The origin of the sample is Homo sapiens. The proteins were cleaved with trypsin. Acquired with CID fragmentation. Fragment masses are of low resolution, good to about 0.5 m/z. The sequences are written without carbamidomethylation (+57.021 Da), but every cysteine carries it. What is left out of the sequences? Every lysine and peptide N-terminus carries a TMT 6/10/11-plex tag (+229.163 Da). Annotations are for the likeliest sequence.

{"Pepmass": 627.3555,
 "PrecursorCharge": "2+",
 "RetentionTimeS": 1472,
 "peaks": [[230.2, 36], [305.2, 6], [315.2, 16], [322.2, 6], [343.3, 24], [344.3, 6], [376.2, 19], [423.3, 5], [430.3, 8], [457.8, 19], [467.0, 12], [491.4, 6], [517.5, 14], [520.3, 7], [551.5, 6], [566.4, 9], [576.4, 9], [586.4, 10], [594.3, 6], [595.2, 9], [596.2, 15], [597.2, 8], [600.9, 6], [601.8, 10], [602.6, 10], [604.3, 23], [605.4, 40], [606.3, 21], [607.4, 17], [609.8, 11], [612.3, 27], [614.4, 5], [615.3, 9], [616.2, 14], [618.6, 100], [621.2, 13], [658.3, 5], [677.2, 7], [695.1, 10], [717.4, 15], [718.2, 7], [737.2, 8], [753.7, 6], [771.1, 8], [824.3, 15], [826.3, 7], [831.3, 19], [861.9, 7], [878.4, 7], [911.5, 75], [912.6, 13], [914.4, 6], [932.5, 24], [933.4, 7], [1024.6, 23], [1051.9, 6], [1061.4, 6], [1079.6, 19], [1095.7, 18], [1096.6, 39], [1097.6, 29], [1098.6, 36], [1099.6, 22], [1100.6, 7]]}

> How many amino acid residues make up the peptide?
Length: 9 residues.

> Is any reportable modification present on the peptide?
Modifications to report: none.

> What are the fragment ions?
* 618.6 = parent-H2O++
* 911.5 = y8
* 343.3 = b1
* 932.5 = b7
* 604.3 = b4
* 1079.6 = b8
* 831.3 = b6
* 315.2 = a1
* 717.4 = b5
* 824.3 = y7
* 912.6 = y8 isotope
* 586.4 = b4-H2O
* 430.3 = b2
* 933.4 = b7 isotope
* 520.3 = y4-NH3
* 718.2 = b5 isotope
* 322.2 = y2
* 305.2 = y2-NH3
* 914.4 = b7-H2O
* 423.3 = y3

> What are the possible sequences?
ISSSLNTFR
Confidence: very high

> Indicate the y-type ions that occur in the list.
y2, y3, y7 and y8.

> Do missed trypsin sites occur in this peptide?
There are none.